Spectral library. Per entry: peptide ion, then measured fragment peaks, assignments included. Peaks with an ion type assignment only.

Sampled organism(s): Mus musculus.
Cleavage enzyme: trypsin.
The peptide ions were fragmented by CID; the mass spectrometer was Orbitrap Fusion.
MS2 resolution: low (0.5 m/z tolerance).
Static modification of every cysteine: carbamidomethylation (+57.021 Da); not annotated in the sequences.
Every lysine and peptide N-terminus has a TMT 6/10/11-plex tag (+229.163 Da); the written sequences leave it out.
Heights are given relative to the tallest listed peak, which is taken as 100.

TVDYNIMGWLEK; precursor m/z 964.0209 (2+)
	376.43 ... 33 (y1+)
	505.41 ... 34 (y2+)
	545.40 ... 78 (b3+)
	804.55 ... 47 (y4+ or b5-H2O+)
	822.48 ... 25 (b5+)
	861.57 ... 35 (y5+)
	907.62 ... 22 (a6+)
	955.16 ... 92 (parent-H2O++)
	992.77 ... 44 (y6+)
	1066.81 ... 32 (b7+)
	1123.88 ... 27 (b8+)
	1219.94 ... 39 (y8+)
	1309.89 ... 22 (b9+)
	1382.98 ... 100 (y9+)
	1383.84 ... 17 (y9+ 13C)
	1422.81 ... 21 (b10+)
	1498.02 ... 25 (y10+)
	1552.03 ... 49 (b11+)
Confidence in the match: almost certain